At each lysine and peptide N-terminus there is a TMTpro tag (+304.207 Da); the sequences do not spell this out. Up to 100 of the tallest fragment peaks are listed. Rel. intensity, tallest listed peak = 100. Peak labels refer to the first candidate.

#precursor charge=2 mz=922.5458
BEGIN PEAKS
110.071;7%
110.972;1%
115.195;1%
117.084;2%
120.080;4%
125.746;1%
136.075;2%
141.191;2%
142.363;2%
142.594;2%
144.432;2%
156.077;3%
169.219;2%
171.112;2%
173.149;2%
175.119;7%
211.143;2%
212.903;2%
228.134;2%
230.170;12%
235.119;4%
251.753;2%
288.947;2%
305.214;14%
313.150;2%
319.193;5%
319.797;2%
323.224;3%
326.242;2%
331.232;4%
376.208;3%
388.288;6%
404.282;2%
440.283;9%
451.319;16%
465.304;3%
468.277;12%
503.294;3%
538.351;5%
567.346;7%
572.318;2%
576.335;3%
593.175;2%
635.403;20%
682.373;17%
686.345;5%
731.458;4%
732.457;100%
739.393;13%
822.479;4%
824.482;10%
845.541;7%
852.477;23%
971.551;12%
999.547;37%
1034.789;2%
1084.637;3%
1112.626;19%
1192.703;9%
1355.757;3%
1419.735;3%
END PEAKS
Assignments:
451.319 → y1
538.351 → y2
635.403 → y3
732.457 → y4
845.541 → y5
468.277 → b1
567.346 → b2
682.373 → b3
739.393 → b4
852.477 → b5
999.547 → b6
1112.626 → b7
440.283 → a1
824.482 → a5
971.551 → a6
1084.637 → a7
171.112 → internal GL
211.143 → internal LP
120.080 → immonium F
136.075 → immonium Y
305.214 → cleaved tag
Ranking:
1) YVDGLFLPPSK (0.99)
Modifications: only the fixed ones
Theoretical neutral mass: 1843.0741 Da
Precursor error: +1.6 ppm
Matched intensity: 73%
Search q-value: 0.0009
Stretches of unproven order: none

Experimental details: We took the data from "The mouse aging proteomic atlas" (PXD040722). Species: Mus musculus. Recorded for this sample: strain: C57BL/6J; genotype: wild type; mixed in run: ages 6, 15, 24 and 30 months. Cleaved with trypsin. Spectrometer: Orbitrap Fusion Lumos.